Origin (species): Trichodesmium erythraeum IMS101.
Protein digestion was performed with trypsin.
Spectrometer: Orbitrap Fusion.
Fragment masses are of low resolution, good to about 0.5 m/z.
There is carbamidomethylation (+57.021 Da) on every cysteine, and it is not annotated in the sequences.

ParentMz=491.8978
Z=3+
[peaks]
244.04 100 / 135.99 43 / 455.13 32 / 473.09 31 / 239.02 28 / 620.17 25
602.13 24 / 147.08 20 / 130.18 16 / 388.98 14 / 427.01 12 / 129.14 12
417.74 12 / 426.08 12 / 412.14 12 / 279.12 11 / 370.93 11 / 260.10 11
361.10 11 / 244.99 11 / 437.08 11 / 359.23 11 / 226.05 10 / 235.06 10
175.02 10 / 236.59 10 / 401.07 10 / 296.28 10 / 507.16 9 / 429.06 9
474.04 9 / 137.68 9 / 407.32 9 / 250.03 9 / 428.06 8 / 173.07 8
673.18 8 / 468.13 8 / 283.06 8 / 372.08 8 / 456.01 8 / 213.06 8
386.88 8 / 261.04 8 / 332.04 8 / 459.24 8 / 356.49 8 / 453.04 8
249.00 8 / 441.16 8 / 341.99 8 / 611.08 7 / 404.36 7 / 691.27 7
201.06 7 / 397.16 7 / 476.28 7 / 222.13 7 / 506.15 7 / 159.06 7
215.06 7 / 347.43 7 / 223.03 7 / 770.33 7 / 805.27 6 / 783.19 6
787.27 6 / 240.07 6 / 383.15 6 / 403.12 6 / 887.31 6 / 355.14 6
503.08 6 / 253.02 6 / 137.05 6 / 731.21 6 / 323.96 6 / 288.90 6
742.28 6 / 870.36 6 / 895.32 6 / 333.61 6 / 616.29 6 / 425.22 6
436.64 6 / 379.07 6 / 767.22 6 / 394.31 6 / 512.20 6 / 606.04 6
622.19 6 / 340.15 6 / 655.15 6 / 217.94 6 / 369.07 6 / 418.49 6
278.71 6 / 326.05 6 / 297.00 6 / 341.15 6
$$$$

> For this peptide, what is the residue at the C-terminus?
Lysine, symbol K.

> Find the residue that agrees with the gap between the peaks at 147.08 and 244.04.
That is a gap of 96.96, so it matches proline (P) (residue mass 97.05).

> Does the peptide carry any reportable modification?
The answer is no.

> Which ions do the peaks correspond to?
y1+ +K 147.08
y2+ +P 244.04
y3+ +D 359.23
y4+ +F 506.15
y6+ +NY 783.19
b2+ +HT 239.02
b4+ +FS 473.09
b5+ +F 620.17
b6+ +A 691.27
b7+ +N 805.27
b7++ 403.12
y2-H2O+ 226.05
b4-H2O+ 455.13
b6-H2O+ 673.18
b7-H2O+ 787.27
immonium Y 135.99
b4-H2O+ isotope 456.01
b4+ isotope 474.04

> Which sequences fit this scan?
HTFSFANYFDPK
Confidence in the match: confident

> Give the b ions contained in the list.
b2, b4, b5, b6 and b7.

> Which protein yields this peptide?
Pirin-like (Tery_0103, Q11A70), residues 30 to 41.

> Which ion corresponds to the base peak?
It is y2+ at m/z 244.04: the last 2 residues (PK), charge 1+.

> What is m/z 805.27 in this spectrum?
That's b7+ at m/z 805.27, in other words the first 7 residues (HTFSFAN), charge 1+.